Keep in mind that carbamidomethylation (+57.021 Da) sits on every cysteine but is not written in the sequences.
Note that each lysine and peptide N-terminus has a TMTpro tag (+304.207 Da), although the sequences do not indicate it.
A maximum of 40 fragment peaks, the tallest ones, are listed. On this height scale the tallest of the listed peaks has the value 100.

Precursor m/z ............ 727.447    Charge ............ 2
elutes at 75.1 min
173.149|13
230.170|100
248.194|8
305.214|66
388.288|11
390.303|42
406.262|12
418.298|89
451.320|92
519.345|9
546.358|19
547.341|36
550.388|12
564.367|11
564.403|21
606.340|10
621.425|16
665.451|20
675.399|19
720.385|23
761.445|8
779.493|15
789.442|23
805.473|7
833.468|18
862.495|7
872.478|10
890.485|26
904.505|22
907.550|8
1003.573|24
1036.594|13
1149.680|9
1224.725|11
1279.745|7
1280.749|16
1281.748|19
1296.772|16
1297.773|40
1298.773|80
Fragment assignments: 305.214 intact tag, 390.303 a1, 418.298 b1, 451.320 y1, 519.345 a2, 547.341 b2, 564.403 y2, 665.451 y3, 675.399 b3, 761.445 a4, 779.493 y4, 789.442 b4, 862.495 a5, 872.478 b5-H2O, 890.485 b5, 907.550 y5, 1003.573 b6, 1036.594 y6
Possible sequences:
- LEQNTIK | 99%
Modified residues: only the fixed ones
Calculated mass: 1452.8797 Da
Matched intensity: 52%
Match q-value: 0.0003
Taxon: Homo sapiens
Order not shown by the fragments: none

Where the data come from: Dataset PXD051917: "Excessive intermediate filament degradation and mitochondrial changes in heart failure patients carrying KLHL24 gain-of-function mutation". This sample is of Homo sapiens origin. Protease for the digest: trypsin. Tandem mass spectra were obtained on Orbitrap Exploris 480 by means of HCD fragmentation.